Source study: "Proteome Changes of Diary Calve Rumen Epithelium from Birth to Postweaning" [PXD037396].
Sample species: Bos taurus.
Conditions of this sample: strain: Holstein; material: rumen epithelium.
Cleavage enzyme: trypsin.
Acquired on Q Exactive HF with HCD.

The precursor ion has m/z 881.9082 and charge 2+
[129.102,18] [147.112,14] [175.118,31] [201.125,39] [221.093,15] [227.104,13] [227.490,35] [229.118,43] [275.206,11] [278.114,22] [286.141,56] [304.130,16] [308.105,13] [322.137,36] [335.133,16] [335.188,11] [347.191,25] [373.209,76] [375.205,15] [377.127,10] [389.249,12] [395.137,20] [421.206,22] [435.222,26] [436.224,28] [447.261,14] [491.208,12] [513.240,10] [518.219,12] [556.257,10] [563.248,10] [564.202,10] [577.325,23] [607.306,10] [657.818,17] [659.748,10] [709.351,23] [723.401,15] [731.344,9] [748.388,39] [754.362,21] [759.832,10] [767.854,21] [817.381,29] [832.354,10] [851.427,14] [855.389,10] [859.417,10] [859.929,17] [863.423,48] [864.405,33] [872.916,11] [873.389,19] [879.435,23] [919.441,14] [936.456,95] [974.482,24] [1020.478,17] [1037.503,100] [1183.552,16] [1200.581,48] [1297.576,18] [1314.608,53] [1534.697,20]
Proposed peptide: VEGYNYTGMGNSTNKK
Confidence: near certain
Alternative assignments: none in contention
Modifications: none | Monoisotopic mass: 1761.7992 Da | Matched intensity: 55% | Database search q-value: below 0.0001 | Protein match: ATP-dependent RNA helicase A (DHX9, Q28141) | Protein positions: 40-55
Interpreted peaks: {"y(1)-H2O+": 129.102, "y(1)+": 147.112, "a(2)+": 201.125, "internal-GY": 221.093, "b(2)+": 229.118, "y(2)+": 275.206, "internal-YN": 278.114, "b(3)+": 286.141, "internal-YTG-H2O": 304.130, "internal-YTG": 322.137, "internal-GYN": 335.133, "y(3)+": 389.249, "b(5)+": 563.248, "y(5)+": 577.325, "y(12)++": 657.818, "y(7)+": 748.388, "y(14)++": 767.854, "parent-H2O++": 872.916, "parent-NH3++": 873.389, "y(8)+": 879.435, "y(9)-NH3+": 919.441, "y(9)+": 936.456, "y(10)-NH3+": 1020.478, "y(10)+": 1037.503, "y(11)-NH3+": 1183.552, "y(11)+": 1200.581, "y(12)-NH3+": 1297.576, "y(12)+": 1314.608, "y(14)+": 1534.697}